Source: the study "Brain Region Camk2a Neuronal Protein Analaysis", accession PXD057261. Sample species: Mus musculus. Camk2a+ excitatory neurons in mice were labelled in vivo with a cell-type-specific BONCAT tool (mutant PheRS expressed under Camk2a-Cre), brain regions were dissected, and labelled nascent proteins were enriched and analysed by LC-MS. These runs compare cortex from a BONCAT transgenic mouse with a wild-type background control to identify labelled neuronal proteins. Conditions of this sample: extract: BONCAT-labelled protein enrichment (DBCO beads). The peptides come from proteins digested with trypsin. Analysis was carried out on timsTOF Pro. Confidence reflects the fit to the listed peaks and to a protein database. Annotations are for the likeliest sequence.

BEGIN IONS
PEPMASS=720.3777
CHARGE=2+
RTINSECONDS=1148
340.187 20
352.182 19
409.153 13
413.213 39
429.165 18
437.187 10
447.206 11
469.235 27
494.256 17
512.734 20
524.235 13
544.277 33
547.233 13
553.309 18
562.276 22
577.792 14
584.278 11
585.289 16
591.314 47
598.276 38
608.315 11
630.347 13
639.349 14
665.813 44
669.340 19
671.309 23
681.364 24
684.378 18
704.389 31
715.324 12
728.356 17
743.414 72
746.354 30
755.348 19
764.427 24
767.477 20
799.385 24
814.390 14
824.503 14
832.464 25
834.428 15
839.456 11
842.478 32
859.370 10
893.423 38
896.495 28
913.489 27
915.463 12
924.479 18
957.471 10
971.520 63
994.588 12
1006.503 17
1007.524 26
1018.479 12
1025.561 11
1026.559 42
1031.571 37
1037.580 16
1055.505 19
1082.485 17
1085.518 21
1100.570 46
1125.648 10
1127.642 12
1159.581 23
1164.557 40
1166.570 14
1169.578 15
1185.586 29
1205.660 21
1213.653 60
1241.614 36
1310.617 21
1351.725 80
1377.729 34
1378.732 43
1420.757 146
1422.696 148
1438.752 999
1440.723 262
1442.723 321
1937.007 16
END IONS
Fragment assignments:
743.414	y6+
842.478	y7+ +V
971.520	y8+ +E
1100.570	y9+ +E
1213.653	y10+ +L
340.187	b3+ +PEL
469.235	b4+ +E
598.276	b5+ +E
924.479	b8+ +VNL
Candidates, best first:
  PELEEVNLNNIR: 85%
Modifications: none; Formula: C61H102N18O22; Theoretical neutral mass: 1438.7416 Da; Mass error: -0.5 ppm; Neutral mass: 1438.741 Da